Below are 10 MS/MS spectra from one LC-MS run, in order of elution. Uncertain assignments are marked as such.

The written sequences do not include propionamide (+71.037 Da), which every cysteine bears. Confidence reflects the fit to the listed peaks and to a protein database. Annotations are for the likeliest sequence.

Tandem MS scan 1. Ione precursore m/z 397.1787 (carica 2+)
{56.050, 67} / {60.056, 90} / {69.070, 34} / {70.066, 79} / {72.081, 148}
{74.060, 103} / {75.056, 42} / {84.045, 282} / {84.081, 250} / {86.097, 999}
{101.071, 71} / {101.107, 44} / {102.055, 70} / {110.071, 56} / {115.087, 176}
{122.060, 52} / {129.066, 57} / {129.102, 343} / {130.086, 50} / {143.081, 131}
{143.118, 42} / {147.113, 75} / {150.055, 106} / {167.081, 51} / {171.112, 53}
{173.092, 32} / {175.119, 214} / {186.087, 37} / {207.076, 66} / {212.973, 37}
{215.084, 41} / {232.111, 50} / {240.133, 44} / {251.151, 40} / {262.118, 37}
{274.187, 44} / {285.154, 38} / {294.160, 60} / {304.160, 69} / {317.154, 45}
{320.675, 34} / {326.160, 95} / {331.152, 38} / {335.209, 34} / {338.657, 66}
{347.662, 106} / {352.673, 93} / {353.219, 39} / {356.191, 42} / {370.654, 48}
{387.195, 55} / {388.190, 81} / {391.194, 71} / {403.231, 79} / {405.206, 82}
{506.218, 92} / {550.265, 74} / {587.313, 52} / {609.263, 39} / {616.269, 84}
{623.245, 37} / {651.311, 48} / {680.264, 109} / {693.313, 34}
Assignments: no assignments
Peptide: none found

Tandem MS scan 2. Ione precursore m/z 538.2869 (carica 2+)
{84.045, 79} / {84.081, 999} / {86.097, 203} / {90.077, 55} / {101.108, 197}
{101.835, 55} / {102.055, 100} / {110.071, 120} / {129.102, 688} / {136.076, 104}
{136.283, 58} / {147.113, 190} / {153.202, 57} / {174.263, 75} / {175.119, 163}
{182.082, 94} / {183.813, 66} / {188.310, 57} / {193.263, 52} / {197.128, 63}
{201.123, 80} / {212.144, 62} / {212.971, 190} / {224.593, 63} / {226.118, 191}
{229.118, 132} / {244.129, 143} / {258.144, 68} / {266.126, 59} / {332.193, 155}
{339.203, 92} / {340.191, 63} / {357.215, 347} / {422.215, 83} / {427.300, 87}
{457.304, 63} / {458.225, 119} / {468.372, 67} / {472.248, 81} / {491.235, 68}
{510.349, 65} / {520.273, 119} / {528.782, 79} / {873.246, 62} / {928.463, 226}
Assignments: no assignments
Peptide: unknown

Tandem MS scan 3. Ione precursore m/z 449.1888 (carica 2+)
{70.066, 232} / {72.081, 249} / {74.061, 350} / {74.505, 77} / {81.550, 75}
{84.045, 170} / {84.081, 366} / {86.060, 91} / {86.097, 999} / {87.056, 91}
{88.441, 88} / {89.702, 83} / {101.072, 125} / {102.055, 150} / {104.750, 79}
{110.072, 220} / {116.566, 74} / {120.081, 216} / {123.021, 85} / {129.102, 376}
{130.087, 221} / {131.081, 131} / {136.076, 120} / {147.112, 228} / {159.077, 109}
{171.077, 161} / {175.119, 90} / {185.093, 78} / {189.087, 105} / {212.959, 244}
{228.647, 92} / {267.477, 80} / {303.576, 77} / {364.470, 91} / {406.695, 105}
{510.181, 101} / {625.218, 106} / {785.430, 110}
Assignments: no assignments
Peptide: unidentified

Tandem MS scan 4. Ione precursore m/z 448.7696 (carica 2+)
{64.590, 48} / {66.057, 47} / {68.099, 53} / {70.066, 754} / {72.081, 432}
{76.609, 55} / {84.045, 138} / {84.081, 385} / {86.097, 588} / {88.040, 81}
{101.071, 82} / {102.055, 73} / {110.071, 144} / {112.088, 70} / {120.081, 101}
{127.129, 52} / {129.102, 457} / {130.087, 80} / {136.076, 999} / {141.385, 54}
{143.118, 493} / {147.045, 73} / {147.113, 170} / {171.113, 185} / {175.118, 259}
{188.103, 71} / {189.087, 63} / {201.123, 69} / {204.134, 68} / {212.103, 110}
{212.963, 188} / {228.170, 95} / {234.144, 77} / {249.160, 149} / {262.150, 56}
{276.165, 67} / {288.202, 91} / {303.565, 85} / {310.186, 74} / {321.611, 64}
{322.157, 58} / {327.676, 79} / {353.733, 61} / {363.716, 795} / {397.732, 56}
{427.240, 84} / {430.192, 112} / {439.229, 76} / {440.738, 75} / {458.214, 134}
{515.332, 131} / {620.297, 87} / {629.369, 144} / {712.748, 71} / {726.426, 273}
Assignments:
* 70.066 = imm P
* 72.081 = imm V
* 84.045 = imm Q-NH3
* 86.097 = imm L/I
* 101.071 = imm Q
* 112.088 = imm R-NH3
* 143.118 = a2
* 171.113 = b2
* 175.118 = y1
* 212.103 = int PN
* 288.202 = y2
* 363.716 = y6(2+)
* 439.229 = int VPNQ
* 515.332 = y4
* 629.369 = y5
* 726.426 = y6
Peptide: AVPNQVIR - 75%; or something unlisted - 25%

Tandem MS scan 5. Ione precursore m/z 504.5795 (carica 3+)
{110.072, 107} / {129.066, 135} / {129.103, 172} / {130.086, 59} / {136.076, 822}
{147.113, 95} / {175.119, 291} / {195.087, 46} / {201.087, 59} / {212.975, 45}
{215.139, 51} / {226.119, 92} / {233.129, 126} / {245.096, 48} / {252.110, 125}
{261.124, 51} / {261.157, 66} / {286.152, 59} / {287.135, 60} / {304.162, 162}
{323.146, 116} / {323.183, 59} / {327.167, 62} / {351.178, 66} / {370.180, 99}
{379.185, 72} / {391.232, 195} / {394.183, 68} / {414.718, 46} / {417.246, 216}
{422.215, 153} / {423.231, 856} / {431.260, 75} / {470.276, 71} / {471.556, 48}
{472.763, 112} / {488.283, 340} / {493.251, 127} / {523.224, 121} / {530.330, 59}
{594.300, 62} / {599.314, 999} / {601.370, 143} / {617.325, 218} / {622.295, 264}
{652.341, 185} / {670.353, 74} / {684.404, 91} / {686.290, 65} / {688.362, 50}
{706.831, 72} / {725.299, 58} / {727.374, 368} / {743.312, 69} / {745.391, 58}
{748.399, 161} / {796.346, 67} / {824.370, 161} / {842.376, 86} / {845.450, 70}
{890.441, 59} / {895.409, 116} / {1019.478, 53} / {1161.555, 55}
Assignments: no assignments
Peptide: unassigned
Some peaks fit a peptide that may have been co-isolated: YPM(+15.99)AVGLNK [z=2] - y1 147.113, b2 261.124, y2 261.157, y4 431.260, y5 530.330, y6 601.370, y7 748.399, y8 845.450

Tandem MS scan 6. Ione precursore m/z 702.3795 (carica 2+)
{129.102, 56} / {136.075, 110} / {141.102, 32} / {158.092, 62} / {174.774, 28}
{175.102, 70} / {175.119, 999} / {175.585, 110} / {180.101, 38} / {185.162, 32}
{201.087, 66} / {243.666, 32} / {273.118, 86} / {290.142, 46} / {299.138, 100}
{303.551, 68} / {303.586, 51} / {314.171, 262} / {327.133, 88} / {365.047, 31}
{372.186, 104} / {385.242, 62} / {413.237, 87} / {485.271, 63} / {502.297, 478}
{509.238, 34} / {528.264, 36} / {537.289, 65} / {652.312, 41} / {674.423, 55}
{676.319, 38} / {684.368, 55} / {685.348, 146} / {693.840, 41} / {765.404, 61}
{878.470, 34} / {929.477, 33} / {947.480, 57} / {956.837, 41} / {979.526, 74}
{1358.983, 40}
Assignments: no assignments
Peptide: unassigned

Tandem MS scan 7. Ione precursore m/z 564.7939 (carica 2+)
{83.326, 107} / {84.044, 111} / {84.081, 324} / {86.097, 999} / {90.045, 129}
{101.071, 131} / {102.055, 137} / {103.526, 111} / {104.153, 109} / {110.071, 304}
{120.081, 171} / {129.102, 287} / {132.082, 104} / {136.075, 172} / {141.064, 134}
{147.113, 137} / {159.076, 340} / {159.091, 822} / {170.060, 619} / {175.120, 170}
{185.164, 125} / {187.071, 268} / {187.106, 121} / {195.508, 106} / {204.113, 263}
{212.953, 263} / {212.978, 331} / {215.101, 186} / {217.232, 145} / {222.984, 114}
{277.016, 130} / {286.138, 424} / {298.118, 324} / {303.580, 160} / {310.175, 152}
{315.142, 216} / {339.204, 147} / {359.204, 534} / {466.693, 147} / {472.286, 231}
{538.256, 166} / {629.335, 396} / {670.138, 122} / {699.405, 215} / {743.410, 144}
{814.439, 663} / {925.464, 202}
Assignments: no assignments
Peptide: no peptide assigned

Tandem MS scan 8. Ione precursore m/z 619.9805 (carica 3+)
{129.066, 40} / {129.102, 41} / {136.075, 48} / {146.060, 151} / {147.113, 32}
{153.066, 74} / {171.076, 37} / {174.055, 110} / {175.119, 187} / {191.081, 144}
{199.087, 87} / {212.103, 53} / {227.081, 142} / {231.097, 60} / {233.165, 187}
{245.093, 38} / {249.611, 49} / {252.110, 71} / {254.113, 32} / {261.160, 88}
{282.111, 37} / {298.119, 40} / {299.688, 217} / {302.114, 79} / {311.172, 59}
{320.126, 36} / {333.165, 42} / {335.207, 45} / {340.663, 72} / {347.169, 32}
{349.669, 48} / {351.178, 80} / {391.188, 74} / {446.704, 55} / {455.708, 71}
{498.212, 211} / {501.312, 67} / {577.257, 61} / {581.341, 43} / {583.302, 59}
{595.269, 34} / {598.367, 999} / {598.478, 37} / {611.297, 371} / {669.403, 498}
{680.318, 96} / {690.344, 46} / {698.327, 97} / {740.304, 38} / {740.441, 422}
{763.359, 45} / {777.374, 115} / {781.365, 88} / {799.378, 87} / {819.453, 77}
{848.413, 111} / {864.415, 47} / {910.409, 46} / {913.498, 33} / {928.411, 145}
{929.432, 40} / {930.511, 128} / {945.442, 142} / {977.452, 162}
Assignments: no assignments
Peptide: not identified

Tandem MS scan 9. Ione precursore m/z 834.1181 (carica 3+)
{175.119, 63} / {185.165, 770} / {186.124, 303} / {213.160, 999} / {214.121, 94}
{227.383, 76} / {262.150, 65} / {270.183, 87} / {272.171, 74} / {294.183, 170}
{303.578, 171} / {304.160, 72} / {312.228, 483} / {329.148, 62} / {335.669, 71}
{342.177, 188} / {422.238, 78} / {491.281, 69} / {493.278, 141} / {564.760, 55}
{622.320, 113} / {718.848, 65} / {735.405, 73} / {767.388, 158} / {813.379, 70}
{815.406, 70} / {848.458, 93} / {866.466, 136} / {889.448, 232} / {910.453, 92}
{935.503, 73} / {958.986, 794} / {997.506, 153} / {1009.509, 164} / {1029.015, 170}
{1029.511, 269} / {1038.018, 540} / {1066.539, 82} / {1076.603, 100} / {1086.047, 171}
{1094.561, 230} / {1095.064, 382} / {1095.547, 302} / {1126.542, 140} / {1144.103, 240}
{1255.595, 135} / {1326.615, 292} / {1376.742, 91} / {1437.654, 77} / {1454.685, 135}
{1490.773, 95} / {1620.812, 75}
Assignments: no assignments
Peptide: no reliable match
Some peaks fit a peptide that may have been co-isolated: NVQAEEMVEFSSGLK [z=2] - b2 214.121, b3 342.177, y5 491.281, y7 767.388, y8 866.466, y9 997.506, y10 1126.542, y11 1255.595, y13 1454.685

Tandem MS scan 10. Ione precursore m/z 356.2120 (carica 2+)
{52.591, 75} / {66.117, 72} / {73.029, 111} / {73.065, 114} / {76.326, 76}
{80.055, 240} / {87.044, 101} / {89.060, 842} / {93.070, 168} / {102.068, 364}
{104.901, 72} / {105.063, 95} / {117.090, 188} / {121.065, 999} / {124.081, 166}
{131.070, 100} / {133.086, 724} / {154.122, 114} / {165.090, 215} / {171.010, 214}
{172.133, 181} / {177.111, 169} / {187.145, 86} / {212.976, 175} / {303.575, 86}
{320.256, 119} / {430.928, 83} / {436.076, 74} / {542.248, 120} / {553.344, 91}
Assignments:
* 553.344 = y5
Peptide: TGIPAPR - 45%; or something unlisted - 55%

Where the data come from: The sample is from Bos taurus. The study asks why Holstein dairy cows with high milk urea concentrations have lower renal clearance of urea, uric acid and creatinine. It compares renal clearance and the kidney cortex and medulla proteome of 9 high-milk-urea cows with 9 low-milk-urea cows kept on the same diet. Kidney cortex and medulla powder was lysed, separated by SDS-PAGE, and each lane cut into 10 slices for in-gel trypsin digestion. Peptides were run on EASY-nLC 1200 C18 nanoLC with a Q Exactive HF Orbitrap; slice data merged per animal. Experimental condition: strain: German Holstein; material: kidney cortex and medulla; medium: total mixed ration, 15% crude protein. Proteins were subjected to digestion with trypsin. Source instrument: Q Exactive HF.